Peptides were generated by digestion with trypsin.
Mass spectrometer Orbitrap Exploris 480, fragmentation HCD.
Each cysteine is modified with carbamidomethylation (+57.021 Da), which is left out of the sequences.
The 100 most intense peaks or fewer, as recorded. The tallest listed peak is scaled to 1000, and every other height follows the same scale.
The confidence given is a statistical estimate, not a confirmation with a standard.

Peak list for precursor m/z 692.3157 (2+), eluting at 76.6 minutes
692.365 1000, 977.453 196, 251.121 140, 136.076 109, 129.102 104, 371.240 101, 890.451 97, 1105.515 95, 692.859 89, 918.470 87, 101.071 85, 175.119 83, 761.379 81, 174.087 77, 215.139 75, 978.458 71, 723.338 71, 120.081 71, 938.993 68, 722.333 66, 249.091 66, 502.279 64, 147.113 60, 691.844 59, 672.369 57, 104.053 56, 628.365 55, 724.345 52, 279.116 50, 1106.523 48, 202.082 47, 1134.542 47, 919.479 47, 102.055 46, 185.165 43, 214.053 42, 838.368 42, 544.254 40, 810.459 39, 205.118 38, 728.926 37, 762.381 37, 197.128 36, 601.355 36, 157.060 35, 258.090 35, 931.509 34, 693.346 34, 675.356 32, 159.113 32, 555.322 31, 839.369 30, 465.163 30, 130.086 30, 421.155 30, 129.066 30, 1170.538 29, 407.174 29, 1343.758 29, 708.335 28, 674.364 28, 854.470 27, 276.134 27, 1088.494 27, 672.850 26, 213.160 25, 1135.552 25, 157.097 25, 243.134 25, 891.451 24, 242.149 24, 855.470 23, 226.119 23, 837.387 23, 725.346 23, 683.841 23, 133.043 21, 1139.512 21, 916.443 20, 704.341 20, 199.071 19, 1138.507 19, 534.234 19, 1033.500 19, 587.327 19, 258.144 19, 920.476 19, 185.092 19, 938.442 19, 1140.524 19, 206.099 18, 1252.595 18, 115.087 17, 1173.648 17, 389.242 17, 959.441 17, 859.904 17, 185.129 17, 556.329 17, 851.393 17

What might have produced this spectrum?
MFQSECVMPVR (high)

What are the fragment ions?
175.119 -> y1; 371.240 -> y3; 502.279 -> y4; 601.355 -> y5; 761.379 -> y6; 977.453 -> y8; 1105.515 -> y9; 279.116 -> b2; 407.174 -> b3; 959.441 -> y8-H2O; 1088.494 -> y9-NH3; 544.254 -> y9-H2O(2+); 251.121 -> a2; 101.071 -> imm(Q); 102.055 -> imm(E); 104.053 -> imm(M); 120.081 -> imm(F); 133.043 -> imm(C(cam)); 762.381 -> y6+i; 978.458 -> y8+i; 1106.523 -> y9+i